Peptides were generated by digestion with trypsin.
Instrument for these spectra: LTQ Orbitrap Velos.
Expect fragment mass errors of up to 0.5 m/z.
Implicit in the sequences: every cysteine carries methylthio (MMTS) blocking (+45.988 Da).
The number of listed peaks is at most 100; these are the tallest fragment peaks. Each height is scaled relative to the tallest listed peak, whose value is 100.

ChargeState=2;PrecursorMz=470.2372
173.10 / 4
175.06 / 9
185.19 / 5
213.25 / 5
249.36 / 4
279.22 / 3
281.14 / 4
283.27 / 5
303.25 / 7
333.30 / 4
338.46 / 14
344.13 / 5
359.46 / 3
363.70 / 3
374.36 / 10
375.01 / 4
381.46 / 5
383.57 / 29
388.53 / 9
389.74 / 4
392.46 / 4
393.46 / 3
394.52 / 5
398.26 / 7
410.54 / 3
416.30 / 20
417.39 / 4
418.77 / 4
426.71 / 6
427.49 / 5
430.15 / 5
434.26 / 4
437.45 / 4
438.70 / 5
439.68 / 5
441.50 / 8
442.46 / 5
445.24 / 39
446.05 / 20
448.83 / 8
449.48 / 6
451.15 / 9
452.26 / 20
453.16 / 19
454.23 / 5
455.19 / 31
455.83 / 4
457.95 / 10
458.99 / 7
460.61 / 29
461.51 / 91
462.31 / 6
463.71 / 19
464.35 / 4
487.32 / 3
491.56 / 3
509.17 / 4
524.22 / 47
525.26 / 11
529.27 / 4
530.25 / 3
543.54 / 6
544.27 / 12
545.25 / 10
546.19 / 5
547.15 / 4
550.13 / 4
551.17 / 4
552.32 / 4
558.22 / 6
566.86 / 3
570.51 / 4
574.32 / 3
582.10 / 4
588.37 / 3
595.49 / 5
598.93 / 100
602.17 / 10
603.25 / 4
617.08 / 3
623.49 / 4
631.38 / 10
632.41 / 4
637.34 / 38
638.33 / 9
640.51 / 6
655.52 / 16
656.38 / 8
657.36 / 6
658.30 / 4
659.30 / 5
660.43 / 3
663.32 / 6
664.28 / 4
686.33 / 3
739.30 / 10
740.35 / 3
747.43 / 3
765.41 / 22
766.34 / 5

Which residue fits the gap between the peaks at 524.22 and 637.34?
The peaks are 113.12 apart, matching leucine or isoleucine (L/I) with residue mass 113.08.

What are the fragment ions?
mz,ion
175.06,b2 or y1
416.30,b4
417.39,b4 iso1
461.51,precursor-H2O²⁺
524.22,y3
525.26,y3 iso1
602.17,b5
603.25,b5 iso1
637.34,y4
638.33,y4 iso1
765.41,y5 or b6

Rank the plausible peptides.
* SSQIWYR (confident, 99%)